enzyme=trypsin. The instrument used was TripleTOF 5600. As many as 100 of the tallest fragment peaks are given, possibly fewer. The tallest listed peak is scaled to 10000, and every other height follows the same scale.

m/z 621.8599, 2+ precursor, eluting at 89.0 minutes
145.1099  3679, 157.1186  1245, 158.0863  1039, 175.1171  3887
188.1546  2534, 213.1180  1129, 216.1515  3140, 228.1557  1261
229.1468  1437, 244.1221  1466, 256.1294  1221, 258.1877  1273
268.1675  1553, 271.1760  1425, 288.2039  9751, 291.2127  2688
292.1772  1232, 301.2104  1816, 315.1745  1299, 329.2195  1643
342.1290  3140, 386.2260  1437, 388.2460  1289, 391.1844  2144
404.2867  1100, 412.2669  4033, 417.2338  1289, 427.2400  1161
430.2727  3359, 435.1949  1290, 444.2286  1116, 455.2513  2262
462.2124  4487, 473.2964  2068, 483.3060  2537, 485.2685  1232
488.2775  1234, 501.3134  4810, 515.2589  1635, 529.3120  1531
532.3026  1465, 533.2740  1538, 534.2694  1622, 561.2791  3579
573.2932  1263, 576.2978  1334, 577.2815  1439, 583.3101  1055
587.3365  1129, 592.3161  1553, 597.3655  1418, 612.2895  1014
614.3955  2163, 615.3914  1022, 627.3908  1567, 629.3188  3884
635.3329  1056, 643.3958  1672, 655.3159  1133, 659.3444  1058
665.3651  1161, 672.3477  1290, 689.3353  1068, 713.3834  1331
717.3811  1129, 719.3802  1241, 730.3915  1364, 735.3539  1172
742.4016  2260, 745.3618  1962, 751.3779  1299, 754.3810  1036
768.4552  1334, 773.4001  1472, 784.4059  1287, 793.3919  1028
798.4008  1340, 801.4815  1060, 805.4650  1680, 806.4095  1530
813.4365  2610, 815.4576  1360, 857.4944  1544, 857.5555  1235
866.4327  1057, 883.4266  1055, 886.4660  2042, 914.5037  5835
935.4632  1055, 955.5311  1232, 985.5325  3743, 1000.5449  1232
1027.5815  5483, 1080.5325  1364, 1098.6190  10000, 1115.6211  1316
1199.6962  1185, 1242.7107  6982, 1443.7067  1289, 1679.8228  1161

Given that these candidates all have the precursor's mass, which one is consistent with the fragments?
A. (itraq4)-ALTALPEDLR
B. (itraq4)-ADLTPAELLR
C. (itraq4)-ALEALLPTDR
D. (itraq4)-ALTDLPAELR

Option A. Matched b and y fragment ions: 11 for A, 5 for B, 4 for C and 8 for D.

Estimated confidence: very strong
Peaks accounted for: 175.12 y1, 288.20 y2, 629.32 y5, 742.40 y6, 813.44 y7, 914.50 y8, 1027.58 y9, 430.27 b3, 501.31 b4, 614.40 b5, 955.53 b8, 271.18 y2-NH3, 612.29 y5-NH3, 412.27 b3-H2O, 483.31 b4-H2O, 188.15 a1, 1242.71 prec, 342.13 internal PED, 145.11 whole tag